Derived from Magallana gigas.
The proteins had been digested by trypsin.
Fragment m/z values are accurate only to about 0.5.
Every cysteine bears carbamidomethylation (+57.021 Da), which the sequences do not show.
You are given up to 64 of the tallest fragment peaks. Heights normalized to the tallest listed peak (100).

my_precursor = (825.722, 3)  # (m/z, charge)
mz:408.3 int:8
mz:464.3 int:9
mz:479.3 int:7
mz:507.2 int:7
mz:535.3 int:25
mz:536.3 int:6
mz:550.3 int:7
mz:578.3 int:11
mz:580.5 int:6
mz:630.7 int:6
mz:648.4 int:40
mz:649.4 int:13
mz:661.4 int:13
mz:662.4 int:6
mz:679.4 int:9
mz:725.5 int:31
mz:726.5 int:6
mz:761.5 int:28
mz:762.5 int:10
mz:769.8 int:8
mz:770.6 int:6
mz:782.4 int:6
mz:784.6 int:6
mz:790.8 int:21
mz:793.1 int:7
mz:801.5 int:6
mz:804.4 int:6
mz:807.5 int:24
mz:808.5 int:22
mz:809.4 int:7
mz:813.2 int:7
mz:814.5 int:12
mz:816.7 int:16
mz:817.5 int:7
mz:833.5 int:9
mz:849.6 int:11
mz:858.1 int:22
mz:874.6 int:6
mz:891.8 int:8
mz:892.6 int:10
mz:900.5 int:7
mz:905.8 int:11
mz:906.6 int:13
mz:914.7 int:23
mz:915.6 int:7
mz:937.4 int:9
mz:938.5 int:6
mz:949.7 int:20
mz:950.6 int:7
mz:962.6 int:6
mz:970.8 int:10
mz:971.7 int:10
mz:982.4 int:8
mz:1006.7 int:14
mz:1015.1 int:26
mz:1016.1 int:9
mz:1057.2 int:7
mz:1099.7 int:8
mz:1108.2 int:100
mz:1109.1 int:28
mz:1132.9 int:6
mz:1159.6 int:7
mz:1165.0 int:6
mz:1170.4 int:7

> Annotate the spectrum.
464.3 [y4]; 535.3 [y5]; 536.3 [y5 13C]; 578.3 [b5]; 648.4 [y6]; 649.4 [y6 13C]; 761.5 [y7]; 762.5 [y7 13C]; 801.5 [b14++]; 804.4 [b7-H2O]; 858.1 [b15++]; 874.6 [y8]; 914.7 [b16++]; 937.4 [b8]; 938.5 [b8 13C]; 949.7 [y17++]; 1006.7 [b18++]; 1015.1 [y18++]; 1057.2 [b19++]; 1108.2 [y20++]; 1132.9 [y11]

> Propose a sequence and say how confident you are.
1. FLGEMDEDYDKSGNLLLATMGR	99%

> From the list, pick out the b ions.
b5, b8, b14, b15, b16, b18 and b19.

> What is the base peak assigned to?
At m/z 1108.2: y20++, corresponding to the last 20 residues (GEMDEDYDKSGNLLLATMGR), charge 2+.

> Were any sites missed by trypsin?
No cut occurred after K11, so the count is 1.